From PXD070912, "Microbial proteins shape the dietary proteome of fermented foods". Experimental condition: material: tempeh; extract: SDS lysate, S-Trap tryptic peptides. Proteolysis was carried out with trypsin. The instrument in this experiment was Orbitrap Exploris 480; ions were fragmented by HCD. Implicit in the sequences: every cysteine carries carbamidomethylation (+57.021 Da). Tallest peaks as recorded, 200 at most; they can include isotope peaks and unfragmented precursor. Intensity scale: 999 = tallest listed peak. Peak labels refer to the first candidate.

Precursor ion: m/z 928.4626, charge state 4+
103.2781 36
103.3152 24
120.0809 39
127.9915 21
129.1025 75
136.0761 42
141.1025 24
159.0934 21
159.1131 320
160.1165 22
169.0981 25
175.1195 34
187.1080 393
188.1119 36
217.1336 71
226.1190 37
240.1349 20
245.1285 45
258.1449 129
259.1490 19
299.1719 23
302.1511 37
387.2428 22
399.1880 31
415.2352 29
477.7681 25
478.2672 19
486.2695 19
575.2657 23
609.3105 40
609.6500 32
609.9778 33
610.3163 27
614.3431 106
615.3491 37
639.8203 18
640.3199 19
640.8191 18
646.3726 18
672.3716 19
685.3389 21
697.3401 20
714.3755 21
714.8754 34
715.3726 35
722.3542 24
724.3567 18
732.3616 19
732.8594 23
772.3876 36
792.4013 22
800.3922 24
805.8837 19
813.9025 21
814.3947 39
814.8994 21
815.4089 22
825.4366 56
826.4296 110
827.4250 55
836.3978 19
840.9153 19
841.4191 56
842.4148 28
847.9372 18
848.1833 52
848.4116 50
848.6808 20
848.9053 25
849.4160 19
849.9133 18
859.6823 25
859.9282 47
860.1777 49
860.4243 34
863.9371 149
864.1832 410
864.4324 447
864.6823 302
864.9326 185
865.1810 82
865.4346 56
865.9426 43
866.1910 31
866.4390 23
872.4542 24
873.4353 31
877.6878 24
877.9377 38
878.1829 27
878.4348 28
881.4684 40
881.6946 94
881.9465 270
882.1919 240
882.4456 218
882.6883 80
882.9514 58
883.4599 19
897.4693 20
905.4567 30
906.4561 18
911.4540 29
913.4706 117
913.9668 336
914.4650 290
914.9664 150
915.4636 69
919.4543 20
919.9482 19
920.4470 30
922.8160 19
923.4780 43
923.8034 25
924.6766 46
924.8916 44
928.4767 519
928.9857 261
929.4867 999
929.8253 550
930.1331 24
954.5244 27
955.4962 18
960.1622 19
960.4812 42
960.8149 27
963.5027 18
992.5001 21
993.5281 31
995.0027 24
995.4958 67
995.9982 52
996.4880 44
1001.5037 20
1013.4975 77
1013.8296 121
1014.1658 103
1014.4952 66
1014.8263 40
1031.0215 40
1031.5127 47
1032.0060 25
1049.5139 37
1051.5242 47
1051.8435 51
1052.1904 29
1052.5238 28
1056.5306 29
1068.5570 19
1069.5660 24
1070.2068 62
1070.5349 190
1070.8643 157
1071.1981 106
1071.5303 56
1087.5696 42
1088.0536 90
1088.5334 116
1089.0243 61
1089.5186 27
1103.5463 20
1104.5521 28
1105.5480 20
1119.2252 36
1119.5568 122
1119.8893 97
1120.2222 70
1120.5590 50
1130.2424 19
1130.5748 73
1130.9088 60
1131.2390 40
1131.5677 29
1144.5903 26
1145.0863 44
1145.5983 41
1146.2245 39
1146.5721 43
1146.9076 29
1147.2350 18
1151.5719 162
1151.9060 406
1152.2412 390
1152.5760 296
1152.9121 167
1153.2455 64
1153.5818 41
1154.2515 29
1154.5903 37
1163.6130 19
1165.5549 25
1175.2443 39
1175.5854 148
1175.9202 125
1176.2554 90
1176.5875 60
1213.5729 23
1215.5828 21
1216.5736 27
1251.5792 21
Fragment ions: 175.1195 (y1), 614.3431 (y5), 826.4296 (y7), 954.5244 (y8), 477.7681 (y8^2), 1069.5660 (y9), 1216.5736 (y10), 714.8754 (y12^2), 772.3876 (y13^2), 913.9668 (y16^2), 995.4958 (y17^2), 1031.0215 (y18^2), 1088.0536 (y19^2), 1144.5903 (y20^2), 960.1622 (y25^3), 1013.4975 (y26^3), 1070.2068 (y28^3), 1119.2252 (y29^3), 1151.5719 (y30^3), 863.9371 (y30^4), 1175.2443 (y31^3), 881.6946 (y31^4), 906.4561 (y32^4), 187.1080 (b2), 258.1449 (b3), 672.3716 (b7), 1051.8435 (b29^3), 1051.5242 (y9-18), 905.4567 (y16-17^2), 963.5027 (y17-64^2), 169.0981 (b2-18), 240.1349 (b3-18), 814.3947 (b8-18), 159.1131 (a2), 299.1719 (int INA), 302.1511 (int PFG), 399.1880 (int PSVD), 415.2352 (int VAPF), 575.2657 (int PFGLC), 120.0809 (imm(F)), 136.0761 (imm(Y)), 159.0934 (imm(W)), 160.1165 (a2 13C), 188.1119 (b2 13C), 259.1490 (b3 13C), 478.2672 (y8^2 13C), 615.3491 (y5 13C), 715.3726 (y12^2 13C), 864.1832 (y30^4 13C), 864.4324 (y30^4 13C2), 864.6823 (y30^4 13C3), 881.9465 (y31^4 13C), 882.1919 (y31^4 13C2), 882.4456 (y31^4 13C3), 914.4650 (y16^2 13C), 914.9664 (y16^2 13C2), 915.4636 (y16^2 13C3), 995.9982 (y17^2 13C), 1013.8296 (y26^3 13C), 1014.1658 (y26^3 13C2), 1014.4952 (y26^3 13C3), 1052.5238 (y9-18 13C), 1070.5349 (y28^3 13C), 1070.8643 (y28^3 13C2), 1071.1981 (y28^3 13C3), 1119.5568 (y29^3 13C), 1119.8893 (y29^3 13C2), 1120.2222 (y29^3 13C3), 1145.0863 (y20^2 13C), 1151.9060 (y30^3 13C), 1152.2412 (y30^3 13C2), 1152.5760 (y30^3 13C3), 1175.5854 (y31^3 13C), 1175.9202 (y31^3 13C2), 1176.2554 (y31^3 13C3)
Proposed sequence: SVAPFGLCFNSNKINAYPSVDLVM(ox)DKPN(deam)GPVWR picked at isotope +1, likely, 70%; alternatively SVAPFGLCFNSNKIN(deam)AYPSVDLVM(ox)DKPN(deam)GPVWR, unlikely, 10%
The extra dalton could be deamidation or an isotope peak.